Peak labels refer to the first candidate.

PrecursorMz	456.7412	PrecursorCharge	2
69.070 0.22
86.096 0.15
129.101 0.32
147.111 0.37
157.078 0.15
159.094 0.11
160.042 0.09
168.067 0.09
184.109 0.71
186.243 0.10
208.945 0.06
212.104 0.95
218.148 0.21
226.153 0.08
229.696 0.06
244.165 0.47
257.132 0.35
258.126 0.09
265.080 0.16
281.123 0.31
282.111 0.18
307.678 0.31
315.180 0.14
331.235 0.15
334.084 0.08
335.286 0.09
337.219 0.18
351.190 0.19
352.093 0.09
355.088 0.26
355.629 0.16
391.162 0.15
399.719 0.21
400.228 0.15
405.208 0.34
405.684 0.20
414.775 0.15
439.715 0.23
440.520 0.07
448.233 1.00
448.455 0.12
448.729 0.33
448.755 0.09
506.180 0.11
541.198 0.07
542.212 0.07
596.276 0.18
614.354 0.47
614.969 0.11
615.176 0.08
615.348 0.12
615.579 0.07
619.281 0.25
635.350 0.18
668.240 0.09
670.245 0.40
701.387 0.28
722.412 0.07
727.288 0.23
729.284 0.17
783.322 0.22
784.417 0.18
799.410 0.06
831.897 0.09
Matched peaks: 147.11 (y1) | 218.15 (y2) | 331.24 (y3) | 614.35 (y6) | 307.68 (y6^2) | 701.39 (y7) | 351.19 (y7^2) | 399.72 (y8^2) | 212.10 (b2) | 129.10 (y1-H2O) | 281.12 (b3-H2O) | 282.11 (b3-NH3) | 184.11 (a2) | 448.23 (prec-NH3^2) | 86.10 (Imm-L/I)
ID: NPSPADLAK
Probability correct: 0.99
Not ruled out: none
Chemical formula: C39H65N11O14 | Monoisotopic mass: 911.4712 Da | Error: -3.7 ppm | Share of listed intensity explained: 43% | Cleavages seen: 6 of 8 | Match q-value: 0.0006 | Observed mass: 911.468 Da | Order taken from the database: P4-D6

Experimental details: Proteolysis was carried out with trypsin. Precursors were fragmented using CID.